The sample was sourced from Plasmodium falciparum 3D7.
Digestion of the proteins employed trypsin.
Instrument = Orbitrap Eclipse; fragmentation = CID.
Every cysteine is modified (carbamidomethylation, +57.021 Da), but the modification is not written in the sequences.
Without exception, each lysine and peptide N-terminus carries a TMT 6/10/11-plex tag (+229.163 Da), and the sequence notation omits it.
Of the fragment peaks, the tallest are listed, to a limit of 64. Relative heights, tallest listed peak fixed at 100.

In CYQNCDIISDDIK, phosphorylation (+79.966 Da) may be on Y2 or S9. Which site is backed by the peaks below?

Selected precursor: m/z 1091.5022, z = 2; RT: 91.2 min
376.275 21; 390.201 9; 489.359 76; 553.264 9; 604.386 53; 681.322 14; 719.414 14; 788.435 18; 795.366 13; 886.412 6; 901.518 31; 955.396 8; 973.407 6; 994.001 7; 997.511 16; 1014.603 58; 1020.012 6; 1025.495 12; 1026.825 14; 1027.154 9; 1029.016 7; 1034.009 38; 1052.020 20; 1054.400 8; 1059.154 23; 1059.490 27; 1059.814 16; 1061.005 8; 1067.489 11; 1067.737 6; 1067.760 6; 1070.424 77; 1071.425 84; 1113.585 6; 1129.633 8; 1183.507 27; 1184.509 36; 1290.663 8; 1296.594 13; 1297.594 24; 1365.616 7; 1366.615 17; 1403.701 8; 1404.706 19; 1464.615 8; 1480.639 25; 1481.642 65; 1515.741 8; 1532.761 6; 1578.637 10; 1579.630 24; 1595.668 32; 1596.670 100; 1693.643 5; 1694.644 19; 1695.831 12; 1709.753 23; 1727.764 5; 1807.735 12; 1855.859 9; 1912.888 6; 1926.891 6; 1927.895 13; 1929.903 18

S9, not Y2, is consistent with b_3 at 681.322, b_6 at 1070.424 and b_7 at 1183.507. With the modification at S9, the peptide reads CYQNCDIIS[Phospho]DDIK.

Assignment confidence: very strong
Fragment assignments: 376.275 -> y_1; 390.201 -> b_1; 489.359 -> y_2; 553.264 -> b_2; 604.386 -> y_3; 681.322 -> b_3; 719.414 -> y_4; 788.435 -> y_5-H3PO4; 795.366 -> b_4; 886.412 -> y_5; 901.518 -> y_6-H3PO4; 955.396 -> b_5; 1014.603 -> y_7-H3PO4; 1070.424 -> b_6; 1071.425 -> b_6 isotope; 1129.633 -> y_8-H3PO4; 1183.507 -> b_7; 1184.509 -> b_7 isotope; 1296.594 -> b_8; 1365.616 -> b_9-H3PO4; 1403.701 -> y_10-H3PO4; 1480.639 -> b_10-H3PO4; 1595.668 -> b_11-H3PO4; 1693.643 -> b_11